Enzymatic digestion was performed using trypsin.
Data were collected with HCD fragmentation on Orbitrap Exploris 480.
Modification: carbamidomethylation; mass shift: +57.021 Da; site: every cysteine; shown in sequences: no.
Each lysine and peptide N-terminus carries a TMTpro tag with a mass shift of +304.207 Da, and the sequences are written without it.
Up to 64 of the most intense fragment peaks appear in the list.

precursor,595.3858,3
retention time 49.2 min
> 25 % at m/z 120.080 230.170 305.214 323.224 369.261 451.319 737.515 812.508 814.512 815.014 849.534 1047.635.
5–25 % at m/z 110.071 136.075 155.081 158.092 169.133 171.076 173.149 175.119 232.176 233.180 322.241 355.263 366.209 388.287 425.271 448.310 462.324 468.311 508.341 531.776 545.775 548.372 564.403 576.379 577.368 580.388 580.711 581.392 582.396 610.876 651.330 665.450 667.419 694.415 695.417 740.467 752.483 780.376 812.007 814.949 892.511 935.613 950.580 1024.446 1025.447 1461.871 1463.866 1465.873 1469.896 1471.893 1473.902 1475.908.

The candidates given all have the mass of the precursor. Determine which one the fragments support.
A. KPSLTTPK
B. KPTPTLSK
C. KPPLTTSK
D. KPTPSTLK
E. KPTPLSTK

The peptide is KPTPSTLK (D).

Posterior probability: 0.99
Peak identities: cleaved tag (305.214); b1^2 (369.261); y5^2 (425.271); y1 (451.319); b3^2 (468.311); y2 (564.403); b6^2 (610.876); y3 (665.450); b7^2 (667.419); b1 (737.515); y4 (752.483); y5 (849.534); b3 (935.613); y6 (950.580); y7 (1047.635)